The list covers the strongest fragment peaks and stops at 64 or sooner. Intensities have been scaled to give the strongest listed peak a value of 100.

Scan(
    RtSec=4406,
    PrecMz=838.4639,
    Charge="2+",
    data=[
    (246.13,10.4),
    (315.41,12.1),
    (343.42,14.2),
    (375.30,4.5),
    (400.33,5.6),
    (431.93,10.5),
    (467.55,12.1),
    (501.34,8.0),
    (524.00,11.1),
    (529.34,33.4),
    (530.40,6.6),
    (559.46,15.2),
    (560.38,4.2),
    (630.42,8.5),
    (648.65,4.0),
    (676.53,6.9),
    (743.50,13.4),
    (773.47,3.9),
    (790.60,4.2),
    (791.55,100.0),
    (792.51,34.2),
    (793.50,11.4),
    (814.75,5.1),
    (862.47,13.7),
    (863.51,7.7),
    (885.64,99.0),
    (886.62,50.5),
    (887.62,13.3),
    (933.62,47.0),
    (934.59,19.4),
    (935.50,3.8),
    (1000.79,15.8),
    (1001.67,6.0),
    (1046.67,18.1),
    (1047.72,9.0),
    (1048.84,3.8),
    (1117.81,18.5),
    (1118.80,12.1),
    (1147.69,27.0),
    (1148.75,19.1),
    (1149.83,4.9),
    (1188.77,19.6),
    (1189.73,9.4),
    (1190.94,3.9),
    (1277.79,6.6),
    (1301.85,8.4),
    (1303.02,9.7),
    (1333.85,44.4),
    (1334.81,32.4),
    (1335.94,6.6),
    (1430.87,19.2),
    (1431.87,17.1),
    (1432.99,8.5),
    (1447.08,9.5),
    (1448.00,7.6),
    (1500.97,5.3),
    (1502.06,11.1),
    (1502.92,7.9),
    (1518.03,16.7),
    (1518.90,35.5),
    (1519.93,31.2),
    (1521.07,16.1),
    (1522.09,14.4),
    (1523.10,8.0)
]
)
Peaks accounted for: 246.13: y2, 375.30: y3, 559.46: y5, 630.42: y6, 743.50: y7, 814.75: y8, 885.64: y9, 1000.79: y10, 1147.69: y11, 1333.85: y13, 343.42: b1, 400.33: b2, 529.34: b3, 676.53: b4, 791.55: b5, 862.47: b6, 933.62: b7, 1046.67: b8, 1117.81: b9, 1188.77: b10, 1301.85: b11, 1430.87: b12, 1502.06: b13, 773.47: b5-H2O, 315.41: a1, 501.34: a3, 648.65: a4, 530.40: b3 isotope, 560.38: y5 isotope, 792.51: b5 isotope, 863.51: b6 isotope, 886.62: y9 isotope, 934.59: b7 isotope, 1001.67: y10 isotope, 1047.72: b8 isotope, 1118.80: b9 isotope, 1148.75: y11 isotope, 1189.73: b10 isotope, 1334.81: y13 isotope, 1431.87: b12 isotope, 1502.92: b13 isotope
Shortlist:
#1 [TMT6plex]-IGEFDAALAALEAR (confidence 99%)
Molecular formula: C72[13C]4H123N18[15N]O23 | Monoisotopic mass: 1674.9144 Da | Mass error: -0.7 ppm | Bond coverage: 13 of 13 | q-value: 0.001 | Neutral mass: 1674.913 Da | Order not shown by the fragments: none

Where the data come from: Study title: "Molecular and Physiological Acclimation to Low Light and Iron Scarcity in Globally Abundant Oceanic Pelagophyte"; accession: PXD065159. The sample derives from Pelagomonas calceolata. The study examines how the marine pelagophyte Pelagomonas calceolata acclimates to combined iron and light limitation. Cultures grown at high or low light and iron replete, deplete, or iron-resupplied were sampled at day and night for TMT-labelled proteomics, pooled into five TMT 10-plex sets with internal reference channels and fractionated by high-pH chromatography. Proteolytic enzyme: trypsin. Precursors were fragmented using CID; instrument: LTQ Orbitrap Velos. Fragment m/z values are accurate only to about 0.5.